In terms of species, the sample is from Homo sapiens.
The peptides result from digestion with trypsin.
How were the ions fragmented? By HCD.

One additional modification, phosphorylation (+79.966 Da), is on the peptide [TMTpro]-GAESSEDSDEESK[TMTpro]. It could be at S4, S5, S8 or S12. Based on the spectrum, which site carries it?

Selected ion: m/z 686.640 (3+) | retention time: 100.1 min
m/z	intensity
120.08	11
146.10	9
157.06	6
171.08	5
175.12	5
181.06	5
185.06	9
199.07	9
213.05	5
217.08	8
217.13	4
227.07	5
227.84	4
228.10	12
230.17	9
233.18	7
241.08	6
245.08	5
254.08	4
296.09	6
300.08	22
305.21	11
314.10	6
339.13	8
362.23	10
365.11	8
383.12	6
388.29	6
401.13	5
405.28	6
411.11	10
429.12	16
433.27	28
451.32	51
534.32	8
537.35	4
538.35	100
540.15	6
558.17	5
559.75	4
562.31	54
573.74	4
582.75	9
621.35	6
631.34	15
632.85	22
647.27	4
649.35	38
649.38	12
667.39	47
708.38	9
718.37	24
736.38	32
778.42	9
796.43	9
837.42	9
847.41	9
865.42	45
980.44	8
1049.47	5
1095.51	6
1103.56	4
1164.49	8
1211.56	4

Ion evidence (b5+ at 736.38, b6+ at 865.42 and b7+ at 980.44) fits S8, not S5. The observation of b4+ at 649.35, b5+ at 736.38 and b6+ at 865.42 is consistent with S8 and inconsistent with S4. y2+ at 538.35, y3+ at 667.39 and y4+ at 796.43 will fit S8 but will not fit S12. site: S8 | peptide: [TMTpro]-GAESSEDS[Phospho]DEESK[TMTpro].

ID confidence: 99%
Fragment ions:
internal ES-H2O: 199.07
internal ES: 217.08
internal ED-H2O: 227.07
internal ED: 245.08
intact tag: 305.21
b1+: 362.23
a2+: 405.28
b2+: 433.27
y1+: 451.32
a3+: 534.32
y2+: 538.35
b3+: 562.31
a4+: 621.35
b4-H2O+: 631.34
b4+: 649.35
y3-H2O+: 649.38
y3+: 667.39
a5+: 708.38
b5-H2O+: 718.37
b5+: 736.38
y4-H2O+: 778.42
y4+: 796.43
a6+: 837.42
b6-H2O+: 847.41
b6+: 865.42
b7+: 980.44
b8-H3PO4+: 1049.47
y7-H3PO4+: 1095.51
b9-H3PO4+: 1164.49